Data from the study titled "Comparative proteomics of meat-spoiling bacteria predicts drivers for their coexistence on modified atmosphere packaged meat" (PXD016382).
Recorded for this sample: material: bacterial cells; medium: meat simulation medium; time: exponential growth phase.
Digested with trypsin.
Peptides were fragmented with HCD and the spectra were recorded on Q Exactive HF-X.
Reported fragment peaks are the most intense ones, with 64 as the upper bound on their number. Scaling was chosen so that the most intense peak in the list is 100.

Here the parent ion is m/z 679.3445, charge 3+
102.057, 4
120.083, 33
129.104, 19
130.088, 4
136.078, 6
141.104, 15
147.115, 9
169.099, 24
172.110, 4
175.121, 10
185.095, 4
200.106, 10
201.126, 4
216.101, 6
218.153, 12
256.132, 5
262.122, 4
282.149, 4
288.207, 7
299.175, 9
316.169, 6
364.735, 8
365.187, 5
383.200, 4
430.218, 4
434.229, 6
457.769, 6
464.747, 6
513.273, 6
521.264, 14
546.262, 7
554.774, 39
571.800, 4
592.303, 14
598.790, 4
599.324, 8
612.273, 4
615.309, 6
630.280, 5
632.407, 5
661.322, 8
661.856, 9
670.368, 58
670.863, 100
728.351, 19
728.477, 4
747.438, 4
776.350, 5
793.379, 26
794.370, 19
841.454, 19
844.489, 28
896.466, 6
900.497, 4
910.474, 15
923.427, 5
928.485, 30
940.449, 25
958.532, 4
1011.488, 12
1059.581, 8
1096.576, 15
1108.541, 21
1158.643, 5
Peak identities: 147.12 is y1 +K, 218.15 is y2 +A, 434.23 is y4 +SE, 521.26 is y5 +S, 592.30 is y6 +A, 793.38 is y8 +NS, 940.45 is y9 +F, 1011.49 is y10 +A, 1108.54 is y11 +P, 554.77 is y11^2, 599.32 is b6, 841.45 is b8 +EL, 928.49 is b9 +S, 464.75 is b9^2, 513.27 is b10^2 +P, 1096.58 is b11 +A, 129.10 is y1-H2O, 130.09 is y1-NH3, 201.13 is y2-NH3, 661.32 is y7-H2O, 776.35 is y8-NH3, 923.43 is y9-NH3, 546.26 is y11-NH3^2, 141.10 is b3-H2O^2, 910.47 is b9-H2O, 169.10 is int. PA, 185.10 is int. SP, 256.13 is int. SPA, 262.12 is int. FN, 316.17 is int. PAF, 430.22 is int. PAFN, 102.06 is imm(E), 120.08 is imm(F)
Candidate: KVANADELSPAFNSASSEAK
Estimated confidence: 99%
PTMs: none | Molecular formula: C86H138N24O33 | Calculated mass: 2034.9858 Da | Mass error: +12.7 ppm | Bonds covered: 11 of 19 | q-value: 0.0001 | Residues whose order the peaks leave open: K1-D6, E7-L8, N13-S14, S17-E18